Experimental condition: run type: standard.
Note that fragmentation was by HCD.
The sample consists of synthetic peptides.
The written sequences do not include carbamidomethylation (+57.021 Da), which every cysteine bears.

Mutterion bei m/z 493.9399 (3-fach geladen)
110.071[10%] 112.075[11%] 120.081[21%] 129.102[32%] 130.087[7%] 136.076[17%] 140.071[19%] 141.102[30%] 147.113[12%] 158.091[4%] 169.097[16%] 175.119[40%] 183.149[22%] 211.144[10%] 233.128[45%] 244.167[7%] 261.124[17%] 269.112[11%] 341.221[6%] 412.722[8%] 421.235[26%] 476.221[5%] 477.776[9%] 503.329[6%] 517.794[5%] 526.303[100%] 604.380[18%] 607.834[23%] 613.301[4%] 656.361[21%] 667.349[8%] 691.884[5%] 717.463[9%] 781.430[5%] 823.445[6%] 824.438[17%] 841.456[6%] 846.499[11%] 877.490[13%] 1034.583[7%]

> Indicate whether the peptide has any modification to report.
Nope.

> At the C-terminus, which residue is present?
Arginine, written R.

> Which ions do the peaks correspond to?
y1 = 175.119, y7 = 841.456, y7²⁺ = 421.235, y8²⁺ = 477.776, y9²⁺ = 526.303, y10²⁺ = 607.834, y11²⁺ = 656.361, y12²⁺ = 691.884, b2 = 169.097, y1-NH3 = 158.091, y7-H2O = 823.445, y7-NH3 = 824.438, y7-NH3²⁺ = 412.722, y9-NH3²⁺ = 517.794, a2 = 141.102, internal-PL-CO = 183.149, internal-PL = 211.144, internal-PY-CO = 233.128, internal-PY = 261.124, internal-PNIRAD = 667.349, imm(Y) = 136.076

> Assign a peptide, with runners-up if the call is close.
{"PAPYPLPNIRADR": 0.99}

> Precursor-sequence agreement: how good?
The theoretical value, m/z 493.9404, yields a relative error of -1.0 ppm.

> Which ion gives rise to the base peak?
m/z 526.303: y9²⁺, the last 9 residues (PLPNIRADR), charge 2+.

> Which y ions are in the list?
y1, y7, y8, y9, y10, y11 and y12.